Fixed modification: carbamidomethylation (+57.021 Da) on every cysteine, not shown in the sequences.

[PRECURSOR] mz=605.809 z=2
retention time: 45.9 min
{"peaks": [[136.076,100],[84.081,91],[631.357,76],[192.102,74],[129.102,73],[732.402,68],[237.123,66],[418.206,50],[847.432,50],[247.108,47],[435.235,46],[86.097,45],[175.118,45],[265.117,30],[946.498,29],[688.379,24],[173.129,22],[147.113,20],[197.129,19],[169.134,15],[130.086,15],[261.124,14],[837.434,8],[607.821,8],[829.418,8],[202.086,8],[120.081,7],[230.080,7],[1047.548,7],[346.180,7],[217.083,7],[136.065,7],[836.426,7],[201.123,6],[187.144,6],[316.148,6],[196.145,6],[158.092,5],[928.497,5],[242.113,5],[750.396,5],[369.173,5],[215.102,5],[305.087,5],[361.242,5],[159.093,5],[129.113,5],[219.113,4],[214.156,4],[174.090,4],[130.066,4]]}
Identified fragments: 175.118 = y(1) +R, 435.235 = y(3) +PY, 631.357 = y(5) +PV, 732.402 = y(6) +T, 847.432 = y(7) +D, 946.498 = y(8) +V, 1047.548 = y(9) +T, 265.117 = b(2) +YT, 158.092 = y(1)-NH3, 418.206 = y(3)-NH3, 829.418 = y(7)-H2O, 928.497 = y(8)-H2O, 247.108 = b(2)-H2O, 346.180 = b(3)-H2O, 237.123 = a(2), 169.134 = int(PV-CO), 173.129 = int(TV-CO), 197.129 = int(PV), 201.123 = int(TV), 215.102 = int(VD), 217.083 = int(DT), 261.124 = int(PY), 316.148 = int(TVD), 129.113 = R immonium, 136.076 = Y immonium
Call: YTVDTPVPYR
Confidence in the match: 99%
Elemental formula: C56H83N13O17; Share of listed intensity explained: 62%; Source protein: Helicase HerA central domain-containing protein (SAMN04488557_2647, A0A1I7NM47); Location: 281-290; Observed mass: 1209.603 Da; Order not shown by the fragments: P6-V7, P8-Y9

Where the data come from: The origin of the sample is Hyphomicrobium sp. MC8b. The sample: strain: MC8b; material: cells; medium: mineral minimal medium; time: exponential phase; genome: PRJEB40967. Proteins were cut into peptides with trypsin. Analysis was carried out on Q Exactive HF.